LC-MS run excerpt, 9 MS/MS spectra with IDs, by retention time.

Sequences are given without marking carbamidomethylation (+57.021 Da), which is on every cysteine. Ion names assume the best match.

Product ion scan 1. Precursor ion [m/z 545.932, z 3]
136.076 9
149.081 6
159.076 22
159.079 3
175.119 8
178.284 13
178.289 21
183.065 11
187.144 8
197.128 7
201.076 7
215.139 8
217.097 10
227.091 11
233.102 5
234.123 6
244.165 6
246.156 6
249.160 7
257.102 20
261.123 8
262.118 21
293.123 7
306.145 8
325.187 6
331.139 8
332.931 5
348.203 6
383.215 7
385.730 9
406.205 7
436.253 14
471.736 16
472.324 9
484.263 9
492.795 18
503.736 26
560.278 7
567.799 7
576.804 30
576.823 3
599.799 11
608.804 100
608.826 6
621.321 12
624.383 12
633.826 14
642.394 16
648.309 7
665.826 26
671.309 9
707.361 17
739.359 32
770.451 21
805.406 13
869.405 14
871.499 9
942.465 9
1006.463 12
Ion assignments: b_2 at 159.08, y_1 at 175.12, y_4-NH3^2 at 234.12, y_2 at 246.16, b_3 at 306.15, int. NPL at 325.19, int. PLH at 348.20, y_3 at 383.22, y_8-CH4SO^2 at 471.74, y_4 at 484.26, y_8^2 at 503.74, y_9^2 at 560.28, y_10-CH4SO^2 at 576.80, y_10-H2O^2 at 599.80, y_10^2 at 608.80, y_5 at 621.32, y_11-CH4SO^2 at 633.83, y_11^2 at 665.83, y_12-CH4SO^2 at 707.36, y_12^2 at 739.36, y_7-CH4SO at 805.41, y_7 at 869.41, y_8-CH4SO at 942.47, y_8 at 1006.46
Best candidate: SAFNPLHTM[Oxidation]HTHAR
Confidence: 0.99
Monoisotopic mass: 1634.7736 Da | Intensity explained: 54% | Cleavages seen: 11 of 13 | Source protein: Nickel import ATP-binding protein NikD (nikD, Q8X5U1) | Position in protein: 90-103 | Species: Escherichia coli

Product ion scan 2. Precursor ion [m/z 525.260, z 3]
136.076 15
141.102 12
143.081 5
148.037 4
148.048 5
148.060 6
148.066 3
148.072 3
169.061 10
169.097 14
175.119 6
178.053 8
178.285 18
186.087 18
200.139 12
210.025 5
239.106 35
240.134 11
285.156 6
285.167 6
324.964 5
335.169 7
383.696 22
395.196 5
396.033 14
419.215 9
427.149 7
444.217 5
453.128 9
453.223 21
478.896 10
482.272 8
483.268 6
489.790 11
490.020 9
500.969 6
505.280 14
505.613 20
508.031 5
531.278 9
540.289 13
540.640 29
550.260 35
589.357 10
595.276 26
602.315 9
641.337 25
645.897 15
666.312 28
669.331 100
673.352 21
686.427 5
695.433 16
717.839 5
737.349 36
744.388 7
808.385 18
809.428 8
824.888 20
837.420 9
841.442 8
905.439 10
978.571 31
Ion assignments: int. PAA at 240.13, int. AAAA at 285.16, b_3 at 285.17, b_7^2 at 335.17, b_8^2 at 383.70, y_3 at 395.20, b_9^2 at 419.22, y_9-H2O^2 at 444.22, y_9^2 at 453.22, b_5 at 483.27, y_5-CH4SO at 531.28, b_6 at 540.29, y_5 at 595.28, y_6-CH4SO at 602.32, a_7 at 641.34, y_6 at 666.31, b_7 at 669.33, y_7-CH4SO at 673.35, y_7 at 737.35, y_8-CH4SO at 744.39, y_8 at 808.39, a_9 at 809.43, b_9 at 837.42, y_9-CH4SO at 841.44, y_9 at 905.44
Best candidate: GRAPTGEPAAAAEM[Oxidation]TK
Confidence: 0.99
Monoisotopic mass: 1572.7566 Da | Intensity explained: 48% | Cleavages seen: 9 of 15 | Source protein: 5-methyltetrahydropteroyltriglutamate--homocysteine methyltransferase (metE, Q8X8L5) | Position in protein: 102-117 | Species: Escherichia coli

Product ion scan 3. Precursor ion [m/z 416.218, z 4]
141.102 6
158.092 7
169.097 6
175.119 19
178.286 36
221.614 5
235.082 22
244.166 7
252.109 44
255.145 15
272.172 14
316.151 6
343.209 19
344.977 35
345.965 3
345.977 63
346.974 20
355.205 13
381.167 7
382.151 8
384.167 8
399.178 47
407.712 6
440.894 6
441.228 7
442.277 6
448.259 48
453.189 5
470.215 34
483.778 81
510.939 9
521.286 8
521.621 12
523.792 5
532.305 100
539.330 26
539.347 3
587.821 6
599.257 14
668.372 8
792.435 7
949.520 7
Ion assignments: int. PA-CO at 141.10, y_1-NH3 at 158.09, int. PA at 169.10, y_1 at 175.12, b_2-NH3 at 235.08, b_2 at 252.11, y_2-NH3 at 255.15, y_2 at 272.17, y_3 at 343.21, y_10^3 at 355.21, b_3-H2O at 381.17, b_3-NH3 at 382.15, b_3 at 399.18, y_4 at 442.28, y_8^2 at 448.26, b_4-NH3 at 453.19, b_4 at 470.22, y_9^2 at 483.78, y_10-NH3^2 at 523.79, y_10^2 at 532.31, y_5 at 539.33, y_11-H2O^2 at 587.82, b_5 at 599.26, y_6 at 668.37, y_9-NH3 at 949.52
Best candidate: NHFAEPAAREPVAPR
Confidence: 0.99
Monoisotopic mass: 1660.8434 Da | Intensity explained: 70% | Cleavages seen: 12 of 14 | Source protein: DNA mismatch repair protein MutL (mutL, P23367) | Position in protein: 361-375 | Species: Escherichia coli

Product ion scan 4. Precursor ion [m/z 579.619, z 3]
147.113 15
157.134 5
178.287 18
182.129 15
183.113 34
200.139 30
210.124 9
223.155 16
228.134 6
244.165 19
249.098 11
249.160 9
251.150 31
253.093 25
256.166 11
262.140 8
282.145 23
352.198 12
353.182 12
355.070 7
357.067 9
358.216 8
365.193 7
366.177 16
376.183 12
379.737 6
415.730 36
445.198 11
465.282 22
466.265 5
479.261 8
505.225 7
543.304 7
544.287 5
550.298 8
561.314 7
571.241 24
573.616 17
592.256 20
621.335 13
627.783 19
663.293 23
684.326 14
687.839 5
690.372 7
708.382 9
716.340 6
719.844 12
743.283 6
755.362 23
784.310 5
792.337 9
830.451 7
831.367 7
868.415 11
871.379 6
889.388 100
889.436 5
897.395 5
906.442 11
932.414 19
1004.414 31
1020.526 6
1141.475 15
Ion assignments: y_1 at 147.11, a_2 at 200.14, b_2-H2O at 210.12, int. LH-CO at 223.16, b_2 at 228.13, int. LH at 251.15, int. HD at 253.09, int. AAI at 256.17, y_2 at 262.14, b_3-NH3 at 282.15, b_4-H2O at 352.20, b_4-NH3 at 353.18, b_7-H2O^2 at 358.22, int. LHD at 366.18, y_3 at 376.18, b_8-H2O^2 at 415.73, y_8^2 at 445.20, b_5-H2O at 465.28, b_5-NH3 at 466.27, int. ILHD at 479.26, y_4 at 505.23, y_10^2 at 571.24, prec-H2O^3 at 573.62, y_5 at 592.26, y_11^2 at 627.78, y_6 at 663.29, y_12^2 at 684.33, y_13^2 at 719.84, y_14^2 at 755.36, y_7 at 792.34, b_8-H2O at 830.45, y_8-H2O at 871.38, y_8 at 889.39, y_9 at 1004.41, y_10 at 1141.48
Best candidate: QVAAILHDPEASENDK
Confidence: 0.99
Monoisotopic mass: 1735.8377 Da | Intensity explained: 69% | Cleavages seen: 14 of 15 | Source protein: Fumarate hydratase class I, anaerobic (fumB, P14407) | Position in protein: 69-84 | Species: Escherichia coli

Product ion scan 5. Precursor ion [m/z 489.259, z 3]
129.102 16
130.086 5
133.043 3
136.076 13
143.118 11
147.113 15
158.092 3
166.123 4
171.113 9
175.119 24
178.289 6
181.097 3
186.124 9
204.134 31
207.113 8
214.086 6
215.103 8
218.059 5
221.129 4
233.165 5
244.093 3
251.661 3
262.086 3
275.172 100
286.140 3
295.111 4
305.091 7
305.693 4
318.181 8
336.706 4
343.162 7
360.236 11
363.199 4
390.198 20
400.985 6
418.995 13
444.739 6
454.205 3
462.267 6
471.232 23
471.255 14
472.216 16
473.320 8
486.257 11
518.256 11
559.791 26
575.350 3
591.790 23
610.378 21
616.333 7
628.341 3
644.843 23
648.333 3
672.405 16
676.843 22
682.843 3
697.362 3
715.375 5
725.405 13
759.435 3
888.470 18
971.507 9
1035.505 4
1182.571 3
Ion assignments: imm. Y at 136.08, a_2 at 143.12, y_1-NH3 at 158.09, b_2 at 171.11, y_1 at 175.12, y_5^2 at 305.69, int. GLF at 318.18, y_3 at 360.24, y_7^2 at 444.74, y_4 at 473.32, y_8-CH4SO^2 at 486.26, y_8^2 at 518.26, y_9-CH4SO^2 at 559.79, y_9^2 at 591.79, y_5 at 610.38, y_10-CH4SO^2 at 616.33, y_11-CH4SO^2 at 644.84, y_10^2 at 648.33, y_11^2 at 676.84, y_6 at 725.41, y_7 at 888.47, y_8-CH4SO at 971.51, y_8 at 1035.51, y_9 at 1182.57
Best candidate: IGLFM[Oxidation]YDHLGKR
Confidence: 0.99
Monoisotopic mass: 1464.7548 Da | Intensity explained: 42% | Cleavages seen: 10 of 11 | Source protein: Aerobic glycerol-3-phosphate dehydrogenase (glpD, P13035) | Position in protein: 103-114 | Species: Escherichia coli

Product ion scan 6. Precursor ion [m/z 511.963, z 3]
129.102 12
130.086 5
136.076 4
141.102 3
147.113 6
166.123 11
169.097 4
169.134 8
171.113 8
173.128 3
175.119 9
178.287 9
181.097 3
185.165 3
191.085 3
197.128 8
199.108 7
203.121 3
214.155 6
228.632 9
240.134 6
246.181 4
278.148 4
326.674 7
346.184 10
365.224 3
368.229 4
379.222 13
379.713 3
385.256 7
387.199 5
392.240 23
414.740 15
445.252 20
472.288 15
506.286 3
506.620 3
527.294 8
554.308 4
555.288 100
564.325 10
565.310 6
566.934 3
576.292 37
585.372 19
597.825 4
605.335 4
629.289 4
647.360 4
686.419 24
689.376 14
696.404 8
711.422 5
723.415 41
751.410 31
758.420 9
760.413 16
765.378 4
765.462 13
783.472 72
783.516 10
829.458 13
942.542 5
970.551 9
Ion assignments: int. PA-CO at 141.10, int. PA at 169.10, int. PV-CO at 169.13, int. TP-CO at 171.11, y_1 at 175.12, int. TP-H2O at 181.10, int. PV at 197.13, int. TP at 199.11, b_5^2 at 278.15, b_6^2 at 326.67, y_3-NH3 at 368.23, y_3 at 385.26, b_3 at 387.20, y_7^2 at 392.24, y_4 at 472.29, prec-NH3^3 at 506.29, prec-NH3^3 13C at 506.62, a_5 at 527.29, b_5 at 555.29, y_5 at 585.37, y_6 at 686.42, a_7 at 723.42, b_7 at 751.41, y_7-H2O at 765.46, y_7 at 783.47
Best candidate: RETPAPVPTLSPLR
Confidence: 0.99
Monoisotopic mass: 1532.8675 Da | Intensity explained: 58% | Cleavages seen: 9 of 13 | Source protein: Protein YhjJ (yhjJ, P37648) | Position in protein: 246-259 | Species: Escherichia coli

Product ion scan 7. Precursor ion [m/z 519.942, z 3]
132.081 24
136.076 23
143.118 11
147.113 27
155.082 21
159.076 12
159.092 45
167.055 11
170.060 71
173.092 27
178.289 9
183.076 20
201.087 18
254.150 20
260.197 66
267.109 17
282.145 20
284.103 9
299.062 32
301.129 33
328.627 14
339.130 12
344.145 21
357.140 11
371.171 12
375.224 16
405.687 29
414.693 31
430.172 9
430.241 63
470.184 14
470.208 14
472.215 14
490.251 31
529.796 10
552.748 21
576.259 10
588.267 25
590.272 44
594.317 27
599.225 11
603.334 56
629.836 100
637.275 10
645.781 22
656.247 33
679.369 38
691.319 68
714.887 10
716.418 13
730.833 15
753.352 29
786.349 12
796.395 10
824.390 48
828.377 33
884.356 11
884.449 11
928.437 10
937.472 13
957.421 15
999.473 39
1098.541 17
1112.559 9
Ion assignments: y_1 at 147.11, a_2 at 173.09, b_2-H2O at 183.08, b_2 at 201.09, y_2 at 260.20, b_3-H2O at 282.15, int. IDD at 344.15, y_3 at 375.22, int. AERD at 472.22, y_4 at 490.25, y_9^2 at 529.80, y_10^2 at 594.32, y_5 at 603.33, y_11^2 at 629.84, y_12^2 at 679.37, y_13^2 at 714.89, y_6 at 716.42, b_7-H2O at 753.35, b_8-H2O at 824.39, b_9-H2O at 937.47
Best candidate: EAVAERDAIIDDLK
Confidence: 0.99
Monoisotopic mass: 1556.8046 Da | Intensity explained: 38% | Cleavages seen: 11 of 13 | Source protein: Uncharacterized protein YffS (yffS, P76550) | Position in protein: 104-117 | Species: Escherichia coli

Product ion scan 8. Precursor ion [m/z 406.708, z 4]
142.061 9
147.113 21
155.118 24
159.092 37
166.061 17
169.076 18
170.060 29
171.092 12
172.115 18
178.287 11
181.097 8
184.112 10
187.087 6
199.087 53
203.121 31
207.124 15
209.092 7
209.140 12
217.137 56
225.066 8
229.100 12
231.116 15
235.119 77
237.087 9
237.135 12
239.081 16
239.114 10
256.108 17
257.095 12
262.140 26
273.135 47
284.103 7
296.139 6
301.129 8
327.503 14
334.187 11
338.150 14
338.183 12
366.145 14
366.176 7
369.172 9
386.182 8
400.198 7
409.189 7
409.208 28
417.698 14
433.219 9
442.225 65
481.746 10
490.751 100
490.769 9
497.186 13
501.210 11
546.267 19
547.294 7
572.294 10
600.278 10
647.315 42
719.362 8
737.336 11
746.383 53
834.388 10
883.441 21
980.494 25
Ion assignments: y_1 at 147.11, imm. W at 159.09, int. VM-CO at 203.12, int. PH-CO at 207.12, int. HV-CO at 209.14, int. VM at 231.12, int. PH at 235.12, int. HV at 237.14, int. TH at 239.11, y_2 at 262.14, a_2 at 273.14, b_2-NH3 at 284.10, b_2 at 301.13, y_8^3 at 327.50, int. PHV at 334.19, int. HVT at 338.18, int. THF at 386.18, b_3 at 400.20, y_3 at 409.21, y_7-H2O^2 at 433.22, y_7^2 at 442.23, y_8-H2O^2 at 481.75, y_8^2 at 490.75, int. THFD at 501.21, y_4 at 546.27, y_9^2 at 547.29, int. PHVTH at 572.29, y_5 at 647.32, int. PHVTHF at 719.36, y_6 at 746.38, y_7 at 883.44, y_8 at 980.49
Best candidate: NWVMIPHVTHFDK
Confidence: 0.98
Monoisotopic mass: 1622.8028 Da | Intensity explained: 62% | Cleavages seen: 11 of 12 | Source protein: Dihydrolipoyllysine-residue acetyltransferase component of pyruvate dehydrogenase complex (aceF, P06959) | Position in protein: 419-431 | Species: Escherichia coli

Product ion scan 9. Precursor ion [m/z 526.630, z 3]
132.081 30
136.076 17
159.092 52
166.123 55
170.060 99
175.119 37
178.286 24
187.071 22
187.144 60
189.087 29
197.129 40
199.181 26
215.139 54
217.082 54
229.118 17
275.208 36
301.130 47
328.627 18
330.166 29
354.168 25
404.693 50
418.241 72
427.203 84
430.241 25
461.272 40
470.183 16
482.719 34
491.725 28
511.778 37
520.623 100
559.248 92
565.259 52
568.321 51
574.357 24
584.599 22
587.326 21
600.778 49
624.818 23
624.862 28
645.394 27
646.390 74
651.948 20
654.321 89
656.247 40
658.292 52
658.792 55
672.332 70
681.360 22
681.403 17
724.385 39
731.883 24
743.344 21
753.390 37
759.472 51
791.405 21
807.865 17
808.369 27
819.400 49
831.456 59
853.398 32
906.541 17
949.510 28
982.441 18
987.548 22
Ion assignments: y_1 at 175.12, a_2 at 189.09, b_2 at 217.08, b_3 at 330.17, y_9^2 at 511.78, prec-H2O^3 at 520.62, y_10^2 at 568.32, y_5 at 587.33, y_11^2 at 624.86, y_12^2 at 681.40, y_6 at 724.39
Best candidate: SELIIGQLHNIQGR
Confidence: 0.99
Monoisotopic mass: 1576.8685 Da | Intensity explained: 17% | Cleavages seen: 7 of 13 | Source protein: Putative uric acid sigma-54-dependent transcriptional regulator UacR (uacR, Q46802) | Position in protein: 231-244 | Species: Escherichia coli

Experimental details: Sample from Escherichia coli. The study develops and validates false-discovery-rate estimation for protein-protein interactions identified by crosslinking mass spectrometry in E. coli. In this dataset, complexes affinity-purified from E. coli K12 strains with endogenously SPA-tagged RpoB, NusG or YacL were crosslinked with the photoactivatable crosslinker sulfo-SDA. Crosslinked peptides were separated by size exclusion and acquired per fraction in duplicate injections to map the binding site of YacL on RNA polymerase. Experimental condition: run type: fraction series; strain: K12; material: affinity pull-down eluate from cell lysate; genotype: SPA-tagged nusG; treatment: anti-FLAG pull-down, bait NusG; extract: sulfo-SDA crosslinked tryptic peptides, peptide size exclusion fraction; fraction: SEC fraction 10. Enzyme used for proteolysis: trypsin. The instrument was Orbitrap Fusion Lumos.